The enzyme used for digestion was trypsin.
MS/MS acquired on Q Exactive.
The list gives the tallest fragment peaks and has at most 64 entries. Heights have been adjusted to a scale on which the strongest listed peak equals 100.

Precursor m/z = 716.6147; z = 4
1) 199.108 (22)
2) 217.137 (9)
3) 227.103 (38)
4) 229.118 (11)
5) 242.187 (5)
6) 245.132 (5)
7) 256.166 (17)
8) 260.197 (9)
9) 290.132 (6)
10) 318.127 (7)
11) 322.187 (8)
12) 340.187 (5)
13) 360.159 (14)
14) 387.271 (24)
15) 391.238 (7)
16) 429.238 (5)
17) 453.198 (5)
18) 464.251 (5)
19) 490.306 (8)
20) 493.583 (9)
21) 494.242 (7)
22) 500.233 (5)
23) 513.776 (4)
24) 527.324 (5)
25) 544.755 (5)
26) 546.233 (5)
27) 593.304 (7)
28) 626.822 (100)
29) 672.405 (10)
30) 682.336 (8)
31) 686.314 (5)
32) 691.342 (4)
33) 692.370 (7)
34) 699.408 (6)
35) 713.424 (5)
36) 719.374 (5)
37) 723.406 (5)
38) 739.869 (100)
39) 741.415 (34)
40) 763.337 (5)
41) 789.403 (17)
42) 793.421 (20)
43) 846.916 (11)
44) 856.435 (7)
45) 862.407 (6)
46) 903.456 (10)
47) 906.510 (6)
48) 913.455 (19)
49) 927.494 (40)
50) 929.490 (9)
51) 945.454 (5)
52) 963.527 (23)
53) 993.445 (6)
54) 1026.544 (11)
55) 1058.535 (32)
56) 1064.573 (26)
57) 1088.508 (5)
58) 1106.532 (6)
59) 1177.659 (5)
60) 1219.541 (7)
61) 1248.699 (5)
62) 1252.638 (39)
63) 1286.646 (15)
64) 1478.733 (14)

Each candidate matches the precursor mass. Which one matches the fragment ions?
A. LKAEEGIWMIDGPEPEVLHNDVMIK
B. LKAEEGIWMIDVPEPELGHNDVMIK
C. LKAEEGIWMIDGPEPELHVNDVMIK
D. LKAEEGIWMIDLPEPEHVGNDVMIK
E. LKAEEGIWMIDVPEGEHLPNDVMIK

(B)
In terms of matched b and y ions, the counts are 14 for A, 23 for B, 13 for C, 13 for D and 20 for E.

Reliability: 99%
Explained peaks: 260.197 is y2, 391.238 is y3, 490.306 is y4, 719.374 is y6, 856.435 is y7, 913.455 is y8, 1026.544 is y9, 513.776 is y9(2+), 1252.638 is y11, 626.822 is y11(2+), 691.342 is y12(2+), 1478.733 is y13, 739.869 is y13(2+), 493.583 is y13(3+), 789.403 is y14(2+), 846.916 is y15(2+), 903.456 is y16(2+), 242.187 is b2, 741.415 is b7, 927.494 is b8, 464.251 is b8(2+), 1058.535 is b9, 1286.646 is b11, 682.336 is y12-H2O(2+), 723.406 is b7-H2O, 713.424 is a7, 199.108 is internal PE-CO, 217.137 is internal MI-CO, 227.103 is internal PE, 229.118 is internal ID, 245.132 is internal MI, 290.132 is internal WM-CO, 318.127 is internal WM, 340.187 is internal PEL, 360.159 is internal MID, 453.198 is internal PEPE, 546.233 is internal WMID